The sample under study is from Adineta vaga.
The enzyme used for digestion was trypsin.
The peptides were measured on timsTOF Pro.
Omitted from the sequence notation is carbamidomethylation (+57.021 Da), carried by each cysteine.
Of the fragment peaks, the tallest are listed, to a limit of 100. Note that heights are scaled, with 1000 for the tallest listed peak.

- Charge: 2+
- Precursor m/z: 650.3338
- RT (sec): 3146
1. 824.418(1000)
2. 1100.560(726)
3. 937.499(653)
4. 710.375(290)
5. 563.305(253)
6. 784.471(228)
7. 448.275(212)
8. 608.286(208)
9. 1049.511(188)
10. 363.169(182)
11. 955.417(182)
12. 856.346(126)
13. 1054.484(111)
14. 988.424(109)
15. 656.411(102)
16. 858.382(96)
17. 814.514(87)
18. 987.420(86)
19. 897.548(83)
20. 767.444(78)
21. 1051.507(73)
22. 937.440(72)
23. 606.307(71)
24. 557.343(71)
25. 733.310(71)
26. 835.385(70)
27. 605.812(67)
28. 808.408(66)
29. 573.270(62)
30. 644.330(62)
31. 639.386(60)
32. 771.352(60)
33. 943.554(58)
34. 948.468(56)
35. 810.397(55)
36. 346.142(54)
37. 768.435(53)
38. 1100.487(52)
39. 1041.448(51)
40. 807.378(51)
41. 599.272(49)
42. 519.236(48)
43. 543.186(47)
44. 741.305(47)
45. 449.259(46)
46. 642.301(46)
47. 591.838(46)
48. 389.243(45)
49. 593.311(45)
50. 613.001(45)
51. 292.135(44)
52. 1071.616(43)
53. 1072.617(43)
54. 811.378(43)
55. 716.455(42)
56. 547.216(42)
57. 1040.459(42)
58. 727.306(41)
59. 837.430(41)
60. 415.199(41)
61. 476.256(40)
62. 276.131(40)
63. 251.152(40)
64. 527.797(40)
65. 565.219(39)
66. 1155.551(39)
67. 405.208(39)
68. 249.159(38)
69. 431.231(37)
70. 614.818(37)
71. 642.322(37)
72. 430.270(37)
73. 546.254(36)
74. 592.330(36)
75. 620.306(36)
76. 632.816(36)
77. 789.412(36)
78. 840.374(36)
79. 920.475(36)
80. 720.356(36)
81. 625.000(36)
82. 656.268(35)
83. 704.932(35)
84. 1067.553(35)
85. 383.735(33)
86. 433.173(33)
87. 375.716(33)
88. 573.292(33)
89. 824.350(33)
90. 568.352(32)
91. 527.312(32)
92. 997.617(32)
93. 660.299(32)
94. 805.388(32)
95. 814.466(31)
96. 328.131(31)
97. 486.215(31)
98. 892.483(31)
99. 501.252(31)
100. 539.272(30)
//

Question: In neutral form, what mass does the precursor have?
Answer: 1298.653 Da; that is (m/z − 1.00728) times 2.

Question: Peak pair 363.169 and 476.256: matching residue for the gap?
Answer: The two peaks differ by 113.087; this matches leucine or isoleucine (L/I), residue mass 113.084.

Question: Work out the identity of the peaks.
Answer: b3-NH3 (346.14), b3 (363.17), y4-H2O (430.27), y4 (448.28), b4 (476.26), y5 (563.31), b5-NH3 (573.27), y10-H2O++ (605.81), y10-NH3++ (606.31), y10++ (614.82), y6 (710.38), y7-NH3 (807.38), y7 (824.42), y8-NH3 (920.48), y8 (937.50), b9 (1040.46), y9 (1100.56)

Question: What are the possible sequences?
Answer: AQYINFDTSLK
Certainty: 99%

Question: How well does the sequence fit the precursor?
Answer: theoretical_mz=650.3326; error=+1.8 ppm.

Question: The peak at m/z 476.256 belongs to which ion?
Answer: The ion b4 accounts for m/z 476.256: the first 4 residues (AQYI), charge 1+.

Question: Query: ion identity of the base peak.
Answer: m/z 824.418 is identified as y7, representing the last 7 residues (NFDTSLK), charge 1+.

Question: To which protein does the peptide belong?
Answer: Nucleolar complex protein 2 homolog (EDS130_LOCUS32227, A0A815FYI8, Adineta ricciae), residues 465 to 475; the same sequence is also encoded elsewhere (other genes: 13).